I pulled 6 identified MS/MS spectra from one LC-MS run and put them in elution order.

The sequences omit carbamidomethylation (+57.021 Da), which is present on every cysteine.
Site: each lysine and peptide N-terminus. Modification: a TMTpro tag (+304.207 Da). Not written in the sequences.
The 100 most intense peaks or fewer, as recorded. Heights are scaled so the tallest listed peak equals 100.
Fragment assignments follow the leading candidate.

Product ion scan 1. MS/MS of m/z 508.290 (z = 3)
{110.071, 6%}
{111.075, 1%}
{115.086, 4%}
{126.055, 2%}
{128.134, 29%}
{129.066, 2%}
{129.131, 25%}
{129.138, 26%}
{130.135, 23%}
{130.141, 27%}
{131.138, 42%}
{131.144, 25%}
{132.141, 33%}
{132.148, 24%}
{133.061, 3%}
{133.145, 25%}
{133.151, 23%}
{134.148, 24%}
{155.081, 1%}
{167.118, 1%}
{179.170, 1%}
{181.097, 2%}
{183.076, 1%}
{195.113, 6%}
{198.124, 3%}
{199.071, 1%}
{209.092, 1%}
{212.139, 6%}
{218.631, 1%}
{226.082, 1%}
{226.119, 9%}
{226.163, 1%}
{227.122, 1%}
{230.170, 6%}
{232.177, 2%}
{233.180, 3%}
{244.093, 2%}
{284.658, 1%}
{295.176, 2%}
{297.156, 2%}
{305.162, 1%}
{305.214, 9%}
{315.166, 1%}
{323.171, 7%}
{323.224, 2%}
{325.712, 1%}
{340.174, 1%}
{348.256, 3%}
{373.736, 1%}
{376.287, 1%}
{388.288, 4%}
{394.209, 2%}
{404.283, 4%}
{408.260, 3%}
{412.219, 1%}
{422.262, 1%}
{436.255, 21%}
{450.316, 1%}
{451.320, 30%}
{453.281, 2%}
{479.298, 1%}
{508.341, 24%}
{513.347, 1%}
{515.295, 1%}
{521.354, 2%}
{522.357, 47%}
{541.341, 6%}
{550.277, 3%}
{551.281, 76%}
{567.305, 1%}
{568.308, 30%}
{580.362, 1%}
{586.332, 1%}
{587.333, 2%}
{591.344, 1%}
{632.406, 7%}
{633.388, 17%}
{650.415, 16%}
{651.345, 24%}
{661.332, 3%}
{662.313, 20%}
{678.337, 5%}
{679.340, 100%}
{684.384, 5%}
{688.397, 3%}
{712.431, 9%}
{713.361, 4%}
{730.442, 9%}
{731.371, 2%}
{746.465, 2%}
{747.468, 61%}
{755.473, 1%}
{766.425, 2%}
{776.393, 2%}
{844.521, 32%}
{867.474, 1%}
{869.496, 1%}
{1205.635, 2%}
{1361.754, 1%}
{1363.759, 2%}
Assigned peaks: {"451.320": "y1 +K", "226.163": "y1(2+)", "522.357": "y2 +A", "650.415": "y3 +Q", "325.712": "y3(2+)", "747.468": "y4 +P", "844.521": "y5 +P", "436.255": "b1 +M", "551.281": "b2 +D", "679.340": "b3 +Q", "776.393": "b4 +P", "632.406": "y3-H2O", "633.388": "y3-NH3", "730.442": "y4-NH3", "661.332": "b3-H2O", "662.313": "b3-NH3", "408.260": "a1", "651.345": "a3", "167.118": "internal-PP-CO", "195.113": "internal-PP", "198.124": "internal-QP-CO", "226.119": "internal-QP", "244.093": "internal-DQ", "297.156": "internal-PQA", "323.171": "internal-QPP", "394.209": "internal-PPQA", "305.214": "whole tag", "128.134": "reporter ion", "129.131": "reporter ion", "129.138": "reporter ion", "130.135": "reporter ion", "130.141": "reporter ion", "131.138": "reporter ion", "131.144": "reporter ion", "132.141": "reporter ion", "132.148": "reporter ion", "133.145": "reporter ion", "133.151": "reporter ion", "134.148": "reporter ion", "227.122": "internal-QP 13C"}
Top candidate: MDQPPQAK (0.99)
Intensity explained: 82%
Source protein: Heat shock 70 kDa protein 4 (Hspa4, O88600)

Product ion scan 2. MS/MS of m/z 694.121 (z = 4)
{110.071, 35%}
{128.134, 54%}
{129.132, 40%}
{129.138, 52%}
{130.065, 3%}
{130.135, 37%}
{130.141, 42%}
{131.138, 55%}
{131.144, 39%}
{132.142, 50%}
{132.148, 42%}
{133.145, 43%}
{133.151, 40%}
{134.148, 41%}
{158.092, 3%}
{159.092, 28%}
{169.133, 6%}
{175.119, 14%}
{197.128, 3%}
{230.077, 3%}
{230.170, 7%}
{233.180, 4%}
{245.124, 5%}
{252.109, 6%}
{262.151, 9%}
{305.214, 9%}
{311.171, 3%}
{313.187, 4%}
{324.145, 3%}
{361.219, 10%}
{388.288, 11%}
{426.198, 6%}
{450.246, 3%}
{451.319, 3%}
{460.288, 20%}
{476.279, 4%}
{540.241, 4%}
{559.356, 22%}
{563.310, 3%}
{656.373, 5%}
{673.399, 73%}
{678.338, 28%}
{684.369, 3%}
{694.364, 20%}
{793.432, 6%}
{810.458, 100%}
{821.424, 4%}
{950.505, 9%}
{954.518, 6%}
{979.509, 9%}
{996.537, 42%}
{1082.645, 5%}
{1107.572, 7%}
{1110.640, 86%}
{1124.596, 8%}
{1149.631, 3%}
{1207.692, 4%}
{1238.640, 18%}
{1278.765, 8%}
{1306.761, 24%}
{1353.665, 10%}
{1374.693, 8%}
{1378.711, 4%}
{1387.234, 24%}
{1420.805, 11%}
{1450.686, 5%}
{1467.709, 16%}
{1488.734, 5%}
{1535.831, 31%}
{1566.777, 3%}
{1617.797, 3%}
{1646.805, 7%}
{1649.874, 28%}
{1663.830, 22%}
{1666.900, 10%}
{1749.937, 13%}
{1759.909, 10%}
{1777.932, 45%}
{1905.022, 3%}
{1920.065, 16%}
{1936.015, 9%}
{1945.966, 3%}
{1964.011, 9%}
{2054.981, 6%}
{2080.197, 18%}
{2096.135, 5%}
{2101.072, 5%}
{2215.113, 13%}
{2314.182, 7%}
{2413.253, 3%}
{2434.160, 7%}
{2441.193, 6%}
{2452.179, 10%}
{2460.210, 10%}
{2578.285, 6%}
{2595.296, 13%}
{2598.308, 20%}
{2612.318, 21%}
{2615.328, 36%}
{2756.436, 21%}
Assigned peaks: {"175.119": "y1 +R", "262.151": "y2 +S", "361.219": "y3 +V", "460.288": "y4 +V", "559.356": "y5 +V", "673.399": "y6 +N", "810.458": "y7 +H", "996.537": "y8 +W", "1124.596": "y9 +Q", "1238.640": "y10 +N", "1353.665": "y11 +D", "1467.709": "y12 +N", "1566.777": "y13 +V", "1663.830": "y14 +P", "2096.135": "y15 +K", "476.279": "b2 +GN", "563.310": "b3 +S", "678.338": "b4 +D", "1110.640": "b5 +K", "1207.692": "b6 +P", "1306.761": "b7 +V", "1420.805": "b8 +N", "1535.831": "b9 +D", "1649.874": "b10 +N", "1777.932": "b11 +Q", "1964.011": "b12 +W", "2101.072": "b13 +H", "2215.113": "b14 +N", "2314.182": "b15 +V", "2413.253": "b16 +V", "158.092": "y1-NH3", "245.124": "y2-NH3", "656.373": "y6-NH3", "793.432": "y7-NH3", "979.509": "y8-NH3", "1107.572": "y9-NH3", "1450.686": "y12-NH3", "1646.805": "y14-NH3", "1759.909": "b11-H2O", "1082.645": "a5", "1278.765": "a7", "1749.937": "a11", "1936.015": "a12", "1387.234": "prec(2+)", "169.133": "internal-PV-CO", "197.128": "internal-PV", "230.077": "internal-ND", "252.109": "internal-HN", "311.171": "internal-PVN", "313.187": "internal-NVV", "324.145": "internal-WH", "426.198": "internal-PVND", "450.246": "internal-HNVV", "540.241": "internal-PVNDN", "110.071": "immonium H", "159.092": "immonium W", "305.214": "whole tag", "128.134": "reporter ion", "129.132": "reporter ion", "129.138": "reporter ion", "130.135": "reporter ion", "130.141": "reporter ion", "131.138": "reporter ion", "131.144": "reporter ion", "132.142": "reporter ion", "132.148": "reporter ion", "133.145": "reporter ion", "133.151": "reporter ion", "134.148": "reporter ion"}
Top candidate: GNSDKPVNDNQWHNVVVSR (0.99)
Intensity explained: 83%

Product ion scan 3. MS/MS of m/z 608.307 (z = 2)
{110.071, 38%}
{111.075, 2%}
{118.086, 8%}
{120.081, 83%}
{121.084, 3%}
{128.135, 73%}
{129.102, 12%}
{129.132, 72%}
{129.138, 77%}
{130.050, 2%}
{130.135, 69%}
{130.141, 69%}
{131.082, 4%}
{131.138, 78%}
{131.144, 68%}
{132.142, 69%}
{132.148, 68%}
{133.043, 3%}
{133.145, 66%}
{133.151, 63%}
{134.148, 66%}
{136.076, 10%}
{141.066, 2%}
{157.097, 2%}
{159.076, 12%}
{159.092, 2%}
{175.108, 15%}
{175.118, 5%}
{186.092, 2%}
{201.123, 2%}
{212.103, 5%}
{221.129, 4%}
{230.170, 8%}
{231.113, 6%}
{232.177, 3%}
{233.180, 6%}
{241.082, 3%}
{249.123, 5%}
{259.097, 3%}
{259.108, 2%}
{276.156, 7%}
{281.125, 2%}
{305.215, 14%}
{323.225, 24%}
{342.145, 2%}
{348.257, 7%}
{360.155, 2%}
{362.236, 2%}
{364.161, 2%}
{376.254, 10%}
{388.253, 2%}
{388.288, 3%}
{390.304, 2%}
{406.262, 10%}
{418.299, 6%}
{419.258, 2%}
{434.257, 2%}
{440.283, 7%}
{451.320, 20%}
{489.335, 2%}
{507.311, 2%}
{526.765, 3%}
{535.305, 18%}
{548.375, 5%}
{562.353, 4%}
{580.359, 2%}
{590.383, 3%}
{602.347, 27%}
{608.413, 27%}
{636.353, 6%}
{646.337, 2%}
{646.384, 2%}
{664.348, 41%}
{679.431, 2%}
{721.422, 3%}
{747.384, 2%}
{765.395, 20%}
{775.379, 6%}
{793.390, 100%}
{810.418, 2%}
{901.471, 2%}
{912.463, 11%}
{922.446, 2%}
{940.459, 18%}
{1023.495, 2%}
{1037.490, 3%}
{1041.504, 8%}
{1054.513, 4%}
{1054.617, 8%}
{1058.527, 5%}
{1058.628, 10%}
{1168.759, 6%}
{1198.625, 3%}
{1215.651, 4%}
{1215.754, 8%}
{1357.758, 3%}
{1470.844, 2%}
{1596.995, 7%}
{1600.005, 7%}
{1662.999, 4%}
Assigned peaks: {"118.086": "y1 +V", "175.108": "y2 +G", "276.156": "y3 +T", "406.262": "b1 +T", "535.305": "b2 +E", "664.348": "b3 +E", "793.390": "b4 +E", "940.459": "b5 +F", "1041.504": "b6 +T", "157.097": "y2-H2O", "646.337": "b3-H2O", "775.379": "b4-H2O", "922.446": "b5-H2O", "1023.495": "b6-H2O", "507.311": "a2", "636.353": "a3", "765.395": "a4", "912.463": "a5", "131.082": "internal-TG-CO", "141.066": "internal-TG-H2O", "159.076": "internal-TG", "221.129": "internal-FT-CO", "231.113": "internal-FT-H2O", "249.123": "internal-FT", "120.081": "immonium F", "305.215": "whole tag", "128.135": "reporter ion", "129.132": "reporter ion", "129.138": "reporter ion", "130.135": "reporter ion", "130.141": "reporter ion", "131.138": "reporter ion", "131.144": "reporter ion", "132.142": "reporter ion", "132.148": "reporter ion", "133.145": "reporter ion", "133.151": "reporter ion", "134.148": "reporter ion", "121.084": "immonium F 13C"}
Top candidate: TEEEFTGV (0.99)
Intensity explained: 77%

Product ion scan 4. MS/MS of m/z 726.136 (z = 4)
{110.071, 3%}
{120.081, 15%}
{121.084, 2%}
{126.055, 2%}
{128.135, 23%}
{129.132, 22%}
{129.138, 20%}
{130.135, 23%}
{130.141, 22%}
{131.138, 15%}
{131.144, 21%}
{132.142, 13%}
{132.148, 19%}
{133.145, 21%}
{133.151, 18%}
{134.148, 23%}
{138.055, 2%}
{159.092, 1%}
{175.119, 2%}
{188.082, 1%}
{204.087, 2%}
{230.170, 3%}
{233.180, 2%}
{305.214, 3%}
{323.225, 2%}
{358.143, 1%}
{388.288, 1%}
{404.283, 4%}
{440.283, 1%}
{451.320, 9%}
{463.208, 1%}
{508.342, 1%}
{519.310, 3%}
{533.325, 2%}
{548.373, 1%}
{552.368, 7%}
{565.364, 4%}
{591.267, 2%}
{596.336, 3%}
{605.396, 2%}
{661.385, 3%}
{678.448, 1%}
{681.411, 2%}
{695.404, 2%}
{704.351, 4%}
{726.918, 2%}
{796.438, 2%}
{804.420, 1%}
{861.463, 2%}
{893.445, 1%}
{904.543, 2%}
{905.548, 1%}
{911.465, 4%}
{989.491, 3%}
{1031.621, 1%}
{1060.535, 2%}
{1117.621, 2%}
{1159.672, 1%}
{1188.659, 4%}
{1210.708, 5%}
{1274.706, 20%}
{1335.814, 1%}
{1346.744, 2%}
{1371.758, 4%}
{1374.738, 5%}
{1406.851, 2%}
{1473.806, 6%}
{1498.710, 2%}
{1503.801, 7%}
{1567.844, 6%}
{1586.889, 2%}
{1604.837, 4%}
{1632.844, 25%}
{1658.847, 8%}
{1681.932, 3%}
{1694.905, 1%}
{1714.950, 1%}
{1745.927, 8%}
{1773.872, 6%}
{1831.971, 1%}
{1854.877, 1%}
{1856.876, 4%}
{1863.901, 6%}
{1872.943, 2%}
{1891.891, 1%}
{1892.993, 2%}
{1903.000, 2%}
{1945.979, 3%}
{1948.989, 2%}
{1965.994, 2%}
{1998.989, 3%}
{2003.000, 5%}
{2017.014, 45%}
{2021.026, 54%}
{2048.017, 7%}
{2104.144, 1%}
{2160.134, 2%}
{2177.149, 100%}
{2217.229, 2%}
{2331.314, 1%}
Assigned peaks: {"451.320": "y1 +K", "552.368": "y2 +T", "681.411": "y3 +E", "796.438": "y4 +D", "911.465": "y5 +D", "1031.621": "b3 +KFM(+15.99)", "1159.672": "b4 +Q", "1274.706": "b5 +D", "1371.758": "b6 +P", "893.445": "y5-H2O", "1210.708": "b5-CH4SO", "1567.844": "b8-CH4SO", "120.081": "immonium F", "305.214": "whole tag", "128.135": "reporter ion", "129.132": "reporter ion", "129.138": "reporter ion", "130.135": "reporter ion", "130.141": "reporter ion", "131.138": "reporter ion", "131.144": "reporter ion", "132.142": "reporter ion", "132.148": "reporter ion", "133.145": "reporter ion", "133.151": "reporter ion", "134.148": "reporter ion", "121.084": "immonium F 13C"}
Top candidate: KFM(+15.99)QDPMEIFVDDETK (0.90)
Intensity explained: 44%
Source protein: Spliceosome RNA helicase Ddx39b (Ddx39b, Q63413)

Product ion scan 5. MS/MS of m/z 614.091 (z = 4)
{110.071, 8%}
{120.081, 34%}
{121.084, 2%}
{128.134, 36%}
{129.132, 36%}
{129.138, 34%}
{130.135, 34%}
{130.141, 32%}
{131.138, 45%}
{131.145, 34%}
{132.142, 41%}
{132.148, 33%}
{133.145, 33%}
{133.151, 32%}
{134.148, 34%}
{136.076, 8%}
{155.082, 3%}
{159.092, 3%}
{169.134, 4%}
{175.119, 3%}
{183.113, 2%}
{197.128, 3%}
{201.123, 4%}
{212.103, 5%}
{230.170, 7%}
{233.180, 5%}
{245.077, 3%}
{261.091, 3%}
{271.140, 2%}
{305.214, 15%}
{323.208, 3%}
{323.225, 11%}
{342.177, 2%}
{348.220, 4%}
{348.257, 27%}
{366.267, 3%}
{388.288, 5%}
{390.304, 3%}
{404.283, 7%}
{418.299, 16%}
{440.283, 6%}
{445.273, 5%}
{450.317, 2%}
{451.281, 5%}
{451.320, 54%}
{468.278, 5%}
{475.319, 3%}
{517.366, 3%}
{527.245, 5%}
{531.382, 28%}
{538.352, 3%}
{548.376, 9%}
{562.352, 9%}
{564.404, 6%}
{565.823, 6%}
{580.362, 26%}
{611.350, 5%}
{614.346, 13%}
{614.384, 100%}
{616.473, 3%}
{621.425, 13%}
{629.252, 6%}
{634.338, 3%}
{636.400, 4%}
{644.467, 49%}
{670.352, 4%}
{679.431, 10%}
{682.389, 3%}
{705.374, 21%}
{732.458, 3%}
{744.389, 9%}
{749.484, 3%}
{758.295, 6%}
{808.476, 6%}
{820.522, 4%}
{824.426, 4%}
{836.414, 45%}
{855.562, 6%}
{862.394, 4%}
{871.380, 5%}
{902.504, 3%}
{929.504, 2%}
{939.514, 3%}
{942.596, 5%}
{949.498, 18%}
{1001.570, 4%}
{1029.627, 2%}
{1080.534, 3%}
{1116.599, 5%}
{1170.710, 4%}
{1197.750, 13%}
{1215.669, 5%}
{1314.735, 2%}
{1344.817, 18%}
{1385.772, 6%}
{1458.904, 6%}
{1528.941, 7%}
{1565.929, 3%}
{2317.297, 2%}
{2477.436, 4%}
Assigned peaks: {"451.320": "y1 +K", "580.362": "y2 +E", "679.431": "y3 +V", "808.476": "y4 +E", "939.514": "y5 +M", "418.299": "b1 +I", "531.382": "b2 +L", "644.467": "b3 +L", "855.562": "b5 +PN", "942.596": "b6 +S", "1029.627": "b7 +S", "562.352": "y2-H2O", "390.304": "a1", "616.473": "a3", "629.252": "internal-PNSSQD", "305.214": "whole tag", "128.134": "reporter ion", "129.132": "reporter ion", "129.138": "reporter ion", "130.135": "reporter ion", "130.141": "reporter ion", "131.138": "reporter ion", "131.145": "reporter ion", "132.142": "reporter ion", "132.148": "reporter ion", "133.145": "reporter ion", "133.151": "reporter ion", "134.148": "reporter ion"}
Top candidate: ILLPNSSQDELMEVEK (0.99)
Intensity explained: 54%
Source protein: Serine/arginine repetitive matrix 2 (Srrm2, A0A8I6A2Y2)

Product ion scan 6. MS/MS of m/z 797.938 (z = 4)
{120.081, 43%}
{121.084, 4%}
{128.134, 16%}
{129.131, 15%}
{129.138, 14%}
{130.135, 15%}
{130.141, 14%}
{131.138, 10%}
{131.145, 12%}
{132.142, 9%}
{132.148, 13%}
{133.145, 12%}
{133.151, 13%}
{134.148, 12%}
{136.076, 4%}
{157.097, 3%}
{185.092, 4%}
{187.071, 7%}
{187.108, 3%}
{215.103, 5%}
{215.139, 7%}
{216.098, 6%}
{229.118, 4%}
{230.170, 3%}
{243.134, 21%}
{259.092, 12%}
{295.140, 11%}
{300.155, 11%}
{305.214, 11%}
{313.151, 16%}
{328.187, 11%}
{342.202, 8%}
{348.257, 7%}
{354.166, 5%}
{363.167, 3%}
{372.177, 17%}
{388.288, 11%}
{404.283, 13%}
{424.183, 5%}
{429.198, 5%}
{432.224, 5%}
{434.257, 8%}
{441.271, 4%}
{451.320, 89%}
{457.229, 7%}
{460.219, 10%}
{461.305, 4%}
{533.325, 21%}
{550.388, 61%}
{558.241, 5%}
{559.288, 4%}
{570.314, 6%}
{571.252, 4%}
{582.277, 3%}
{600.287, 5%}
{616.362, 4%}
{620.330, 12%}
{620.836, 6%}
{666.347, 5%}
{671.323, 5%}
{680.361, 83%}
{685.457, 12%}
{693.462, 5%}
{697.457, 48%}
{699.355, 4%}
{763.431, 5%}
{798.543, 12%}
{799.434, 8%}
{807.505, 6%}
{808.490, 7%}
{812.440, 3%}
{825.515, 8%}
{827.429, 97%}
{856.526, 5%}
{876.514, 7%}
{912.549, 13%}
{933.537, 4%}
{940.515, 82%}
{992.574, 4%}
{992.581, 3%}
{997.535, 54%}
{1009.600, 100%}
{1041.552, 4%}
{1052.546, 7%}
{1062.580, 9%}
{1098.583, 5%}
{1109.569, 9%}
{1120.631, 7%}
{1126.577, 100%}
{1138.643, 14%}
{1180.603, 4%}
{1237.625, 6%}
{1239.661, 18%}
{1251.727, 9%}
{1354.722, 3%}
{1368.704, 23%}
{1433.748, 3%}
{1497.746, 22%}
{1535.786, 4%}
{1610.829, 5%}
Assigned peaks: {"451.320": "y1 +K", "550.388": "y2 +V", "697.457": "y3 +F", "825.515": "y4 +Q", "912.549": "y5 +S", "1009.600": "y6 +P", "1138.643": "y7 +E", "1251.727": "y8 +I", "434.257": "b1 +E", "533.325": "b2 +V", "680.361": "b3 +M(+15.99)", "827.429": "b4 +F", "940.515": "b5 +L", "997.535": "b6 +G", "1126.577": "b7 +E", "1239.661": "b8 +L", "1368.704": "b9 +E", "1497.746": "b10 +E", "1610.829": "b11 +I", "807.505": "y4-H2O", "808.490": "y4-NH3", "992.574": "y6-NH3", "1120.631": "y7-H2O", "616.362": "b3-CH4SO", "763.431": "b4-CH4SO", "876.514": "b5-CH4SO", "933.537": "b6-CH4SO", "1062.580": "b7-CH4SO", "1433.748": "b10-CH4SO", "799.434": "a4", "1098.583": "a7", "157.097": "internal-PS-CO", "185.092": "internal-PS", "187.071": "internal-GE", "187.108": "internal-DV-CO", "215.103": "internal-DV", "215.139": "internal-EL-CO", "216.098": "internal-SQ", "229.118": "internal-LD", "243.134": "internal-EL", "259.092": "internal-EE", "295.140": "internal-PSQ-H2O", "300.155": "internal-LGE", "313.151": "internal-PSQ", "328.187": "internal-LDV", "342.202": "internal-ILD", "354.166": "internal-ELE-H2O", "363.167": "internal-SQF", "372.177": "internal-ELE", "429.198": "internal-GELE", "441.271": "internal-ILDV", "457.229": "internal-DVIE", "460.219": "internal-PSQF", "559.288": "internal-PSQFV", "120.081": "immonium F", "305.214": "whole tag", "128.134": "reporter ion", "129.131": "reporter ion", "129.138": "reporter ion", "130.135": "reporter ion", "130.141": "reporter ion", "131.138": "reporter ion", "131.145": "reporter ion", "132.142": "reporter ion", "132.148": "reporter ion", "133.145": "reporter ion", "133.151": "reporter ion", "134.148": "reporter ion", "121.084": "immonium F 13C"}
Top candidate: EVM(+15.99)FLGELEEILDVIEPSQFVK (0.99)
Intensity explained: 88%
Source protein: Serine/threonine-protein phosphatase 2A 56 kDa regulatory subunit (Ppp2r5e, A0ABK0LBC2)

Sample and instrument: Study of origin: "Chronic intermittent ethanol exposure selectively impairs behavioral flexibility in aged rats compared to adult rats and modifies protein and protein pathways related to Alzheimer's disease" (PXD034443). The material is from Rattus norvegicus. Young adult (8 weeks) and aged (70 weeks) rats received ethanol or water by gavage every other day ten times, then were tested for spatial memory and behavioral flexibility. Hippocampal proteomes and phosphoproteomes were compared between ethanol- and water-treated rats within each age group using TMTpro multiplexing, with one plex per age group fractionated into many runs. Recorded for this sample: material: hippocampus; time: aged (70 weeks old at start); tmt mix: ethanol gavage and water gavage rats; fraction: 2. Enzymatic digestion was performed using trypsin. The data come from Q Exactive HF.